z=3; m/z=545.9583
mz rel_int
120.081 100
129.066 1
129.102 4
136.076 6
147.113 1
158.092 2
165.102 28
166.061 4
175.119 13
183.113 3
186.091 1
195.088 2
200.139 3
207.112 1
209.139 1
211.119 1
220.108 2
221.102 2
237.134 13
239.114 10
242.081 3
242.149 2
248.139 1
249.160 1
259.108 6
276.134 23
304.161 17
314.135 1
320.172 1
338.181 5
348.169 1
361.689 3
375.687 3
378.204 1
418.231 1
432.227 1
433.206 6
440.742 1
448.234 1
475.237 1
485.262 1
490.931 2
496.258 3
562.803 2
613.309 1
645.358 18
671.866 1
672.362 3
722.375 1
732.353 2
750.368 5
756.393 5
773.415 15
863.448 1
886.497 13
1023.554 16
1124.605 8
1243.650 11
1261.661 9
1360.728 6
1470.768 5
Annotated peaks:
y1	175.119
y2	304.161
y3	433.206
y5	645.358
y6	773.415
y7	886.497
y8	1023.554
y9	1124.605
y9²⁺	562.803
y10	1261.661
y11	1360.728
b2	276.134
b5	613.309
b6	750.368
b6²⁺	375.687
b7	863.448
b7²⁺	432.227
b8²⁺	496.258
y1-NH3	158.092
y6-NH3	756.393
y6-H2O²⁺	378.204
y10-H2O	1243.650
y11-H2O²⁺	671.866
y11-NH3²⁺	672.362
y12-H2O	1470.768
b2-NH3	259.108
b6-H2O	732.353
b12-H2O²⁺	722.375
a2	248.139
internal VH-CO	209.139
internal HT-CO	211.119
internal HT-H2O	221.102
internal VH	237.134
internal HT	239.114
internal LQ	242.149
internal VHT-H2O	320.172
internal VHT	338.181
internal VHTH	475.237
imm. F	120.081
Peptide: FQVHTHLQVIEER (0.99)
Modified residues: none
Molecular formula: C73H114N22O21
Mass error: +0.1 ppm
Share of listed intensity explained: 82%
Bond coverage: 10 of 12
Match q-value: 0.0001
Source protein: Amyloid beta precursor like protein 1 (APLP1, P51693)
Residues: 447-459
Species: Homo sapiens

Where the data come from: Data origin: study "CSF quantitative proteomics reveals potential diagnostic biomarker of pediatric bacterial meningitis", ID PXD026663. Sample: Homo sapiens. Experimental condition: material: cerebrospinal fluid. Enzyme used for proteolysis: trypsin. Recorded on Q Exactive. Charge deconvolution was applied to those fragments whose charge was readable.